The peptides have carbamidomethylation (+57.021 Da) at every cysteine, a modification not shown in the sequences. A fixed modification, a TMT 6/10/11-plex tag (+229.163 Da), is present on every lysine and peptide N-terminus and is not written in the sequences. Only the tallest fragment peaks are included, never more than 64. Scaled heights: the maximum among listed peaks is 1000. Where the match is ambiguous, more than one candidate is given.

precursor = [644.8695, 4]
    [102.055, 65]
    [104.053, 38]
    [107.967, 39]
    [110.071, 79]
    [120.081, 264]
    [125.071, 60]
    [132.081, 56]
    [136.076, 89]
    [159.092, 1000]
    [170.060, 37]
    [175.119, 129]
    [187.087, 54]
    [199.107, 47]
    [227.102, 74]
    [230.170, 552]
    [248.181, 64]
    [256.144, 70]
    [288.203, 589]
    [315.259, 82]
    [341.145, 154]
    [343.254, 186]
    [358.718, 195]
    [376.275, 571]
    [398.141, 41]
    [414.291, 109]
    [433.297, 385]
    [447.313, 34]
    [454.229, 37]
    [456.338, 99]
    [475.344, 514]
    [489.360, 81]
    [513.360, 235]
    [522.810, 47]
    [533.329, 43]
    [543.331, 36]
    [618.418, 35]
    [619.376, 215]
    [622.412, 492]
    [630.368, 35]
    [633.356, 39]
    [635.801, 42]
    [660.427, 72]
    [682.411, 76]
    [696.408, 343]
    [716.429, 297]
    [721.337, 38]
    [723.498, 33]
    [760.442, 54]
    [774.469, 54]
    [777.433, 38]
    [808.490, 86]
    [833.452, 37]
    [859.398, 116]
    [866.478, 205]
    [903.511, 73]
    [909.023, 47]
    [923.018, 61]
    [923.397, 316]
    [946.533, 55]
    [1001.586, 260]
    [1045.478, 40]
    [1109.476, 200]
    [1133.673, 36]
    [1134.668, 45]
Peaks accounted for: Imm-W 159.092; y1 376.275; intact tag 230.170; y2 433.297; y4 716.429; Imm-F 120.081; b3 513.360; y3 619.376; y4++ 358.718; b1 343.254; int(PEN) 341.145; b2 414.291; a1 315.259; b6 903.511; b4 660.427; Imm-E 102.055; b5 774.469; Imm-M 104.053; int(PENI) 454.229
Likeliest peptide: IAVFNEM[Oxidation]KPENIPWGK
P(correct): 90%
Other contenders: IAVFNEMKP[Oxidation]ENIPWGK, 10%
Localization is not certain.
Chemical formula: C111[13C]12H193N24[15N]3O30S | Monoisotopic mass: 2575.4441 Da | Mass error: +1.9 ppm | Intensity explained: 48% | Bond coverage: 10 of 15 | From protein: Glyceraldehyde-3-phosphate dehydrogenase (D7RF64) | Residues: 71-86 | Measured neutral mass: 2575.449 Da | Order taken from the database: M7-I12

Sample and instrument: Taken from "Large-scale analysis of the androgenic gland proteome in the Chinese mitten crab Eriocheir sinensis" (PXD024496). Organism(s): Eriocheir sinensis. The proteins were cleaved with trypsin. The peptide ions were fragmented by HCD; the mass spectrometer was Q Exactive HF.